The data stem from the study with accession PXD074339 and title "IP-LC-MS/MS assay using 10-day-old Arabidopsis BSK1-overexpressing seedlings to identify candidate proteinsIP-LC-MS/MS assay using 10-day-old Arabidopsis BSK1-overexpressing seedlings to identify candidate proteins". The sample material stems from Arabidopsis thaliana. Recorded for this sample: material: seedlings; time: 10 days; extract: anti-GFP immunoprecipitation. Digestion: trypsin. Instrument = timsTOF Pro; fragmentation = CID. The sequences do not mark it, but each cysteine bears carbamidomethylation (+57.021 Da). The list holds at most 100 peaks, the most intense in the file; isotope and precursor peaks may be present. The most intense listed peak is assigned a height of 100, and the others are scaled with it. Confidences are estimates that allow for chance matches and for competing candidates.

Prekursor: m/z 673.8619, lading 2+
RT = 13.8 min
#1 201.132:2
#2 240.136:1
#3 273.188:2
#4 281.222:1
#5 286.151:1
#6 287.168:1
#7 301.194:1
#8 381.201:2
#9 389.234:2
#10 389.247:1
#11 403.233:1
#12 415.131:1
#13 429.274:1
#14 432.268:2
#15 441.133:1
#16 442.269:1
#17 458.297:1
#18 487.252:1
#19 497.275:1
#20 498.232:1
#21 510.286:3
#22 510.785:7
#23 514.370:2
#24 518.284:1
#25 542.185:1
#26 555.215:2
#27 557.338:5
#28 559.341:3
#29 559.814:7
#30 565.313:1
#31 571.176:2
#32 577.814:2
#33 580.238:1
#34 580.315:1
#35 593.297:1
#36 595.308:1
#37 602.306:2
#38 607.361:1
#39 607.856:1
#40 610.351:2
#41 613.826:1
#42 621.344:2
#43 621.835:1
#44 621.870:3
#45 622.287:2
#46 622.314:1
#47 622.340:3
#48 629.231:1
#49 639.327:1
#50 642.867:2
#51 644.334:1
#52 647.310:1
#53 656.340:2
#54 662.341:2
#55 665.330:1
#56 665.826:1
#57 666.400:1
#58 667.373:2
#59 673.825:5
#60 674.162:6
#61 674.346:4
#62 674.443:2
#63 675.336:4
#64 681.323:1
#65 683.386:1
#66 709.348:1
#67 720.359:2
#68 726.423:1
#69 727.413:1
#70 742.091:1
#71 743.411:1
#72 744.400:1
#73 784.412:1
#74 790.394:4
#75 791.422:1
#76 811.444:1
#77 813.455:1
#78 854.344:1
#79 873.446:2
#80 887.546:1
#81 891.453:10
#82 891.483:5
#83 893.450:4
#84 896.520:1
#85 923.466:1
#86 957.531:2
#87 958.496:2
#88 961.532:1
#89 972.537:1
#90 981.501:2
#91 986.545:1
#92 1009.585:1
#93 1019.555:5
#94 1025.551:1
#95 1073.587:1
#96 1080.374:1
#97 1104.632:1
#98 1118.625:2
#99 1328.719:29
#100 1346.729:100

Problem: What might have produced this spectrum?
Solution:
1. EVVKTQSGELEK (99%)

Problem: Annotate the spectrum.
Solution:
- 389.247: y3
- 510.286: y9^2
- 518.284: y4
- 557.338: b5
- 559.814: y10^2
- 644.334: y6-H2O
- 662.341: y6
- 667.373: b6-H2O
- 790.394: y7
- 811.444: b8-H2O
- 873.446: y8-H2O
- 891.453: y8
- 958.496: b9
- 1019.555: y9
- 1118.625: y10
- 1346.729: prec